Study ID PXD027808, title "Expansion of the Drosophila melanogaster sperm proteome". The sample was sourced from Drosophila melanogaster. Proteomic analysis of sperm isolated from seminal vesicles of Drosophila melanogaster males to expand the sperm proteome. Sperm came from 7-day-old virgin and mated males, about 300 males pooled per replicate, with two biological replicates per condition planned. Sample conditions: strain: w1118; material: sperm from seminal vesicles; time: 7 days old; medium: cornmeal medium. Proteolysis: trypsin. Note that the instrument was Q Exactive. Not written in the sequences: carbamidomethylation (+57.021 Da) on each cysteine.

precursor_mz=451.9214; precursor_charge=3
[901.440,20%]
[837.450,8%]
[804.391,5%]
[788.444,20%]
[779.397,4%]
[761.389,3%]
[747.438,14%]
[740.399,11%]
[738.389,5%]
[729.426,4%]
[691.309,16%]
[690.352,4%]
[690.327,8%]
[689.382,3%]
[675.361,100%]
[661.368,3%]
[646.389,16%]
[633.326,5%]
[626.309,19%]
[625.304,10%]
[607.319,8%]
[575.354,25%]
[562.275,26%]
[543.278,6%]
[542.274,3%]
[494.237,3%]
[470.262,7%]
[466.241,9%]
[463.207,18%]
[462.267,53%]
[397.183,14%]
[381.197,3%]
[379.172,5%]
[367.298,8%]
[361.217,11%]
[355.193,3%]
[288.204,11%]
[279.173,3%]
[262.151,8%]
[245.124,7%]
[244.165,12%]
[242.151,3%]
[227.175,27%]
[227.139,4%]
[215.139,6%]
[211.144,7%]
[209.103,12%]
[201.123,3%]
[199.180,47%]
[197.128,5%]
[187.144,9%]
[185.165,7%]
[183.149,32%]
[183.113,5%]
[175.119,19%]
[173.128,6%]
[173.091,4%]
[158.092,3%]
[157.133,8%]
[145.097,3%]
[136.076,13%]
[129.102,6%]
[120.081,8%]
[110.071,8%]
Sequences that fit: {"AHTSPITALTVSR": 0.99}
Molecular formula: C58H100N18O19 | Bond coverage: 10 of 12 | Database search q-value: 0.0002 | Residues the ladder does not order: A1-H2, T3-S4
Fragment ions: 110.071: imm H | 158.092: y1-NH3 | 175.119: y1 | 209.103: b2 | 245.124: y2-NH3 | 262.151: y2 | 279.173: y5-H2O²⁺ | 361.217: y3 | 379.172: b4-H2O | 381.197: b8-H2O²⁺ | 397.183: b4 | 462.267: y4 | 466.241: a5 | 494.237: b5 | 575.354: y5 | 607.319: b6 | 646.389: y6 | 690.352: b7-H2O | 729.426: y7-H2O | 747.438: y7 | 761.389: b8-H2O | 779.397: b8